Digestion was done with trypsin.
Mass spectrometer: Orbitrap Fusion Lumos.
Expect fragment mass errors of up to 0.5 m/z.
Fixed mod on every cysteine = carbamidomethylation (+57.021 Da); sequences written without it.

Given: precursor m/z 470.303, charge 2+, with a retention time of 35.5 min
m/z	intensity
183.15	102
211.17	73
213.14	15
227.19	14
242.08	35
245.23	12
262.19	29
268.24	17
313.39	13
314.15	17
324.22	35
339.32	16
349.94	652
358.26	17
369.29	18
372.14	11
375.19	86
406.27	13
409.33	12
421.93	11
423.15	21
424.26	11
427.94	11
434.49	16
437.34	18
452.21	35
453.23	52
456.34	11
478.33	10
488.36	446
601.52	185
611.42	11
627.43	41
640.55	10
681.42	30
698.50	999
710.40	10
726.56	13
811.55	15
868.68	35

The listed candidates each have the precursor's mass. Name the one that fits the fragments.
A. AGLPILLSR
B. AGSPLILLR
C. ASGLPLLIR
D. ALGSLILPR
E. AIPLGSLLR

AGLPILLSR, choice A.

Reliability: almost certain, 99%
Ions assigned: b3 242.08, y2 262.19, y6++ 349.94, y3 375.19, b5 452.21, y4 488.36, y5 601.52, y6-NH3 681.42, y6 698.50, y8 868.68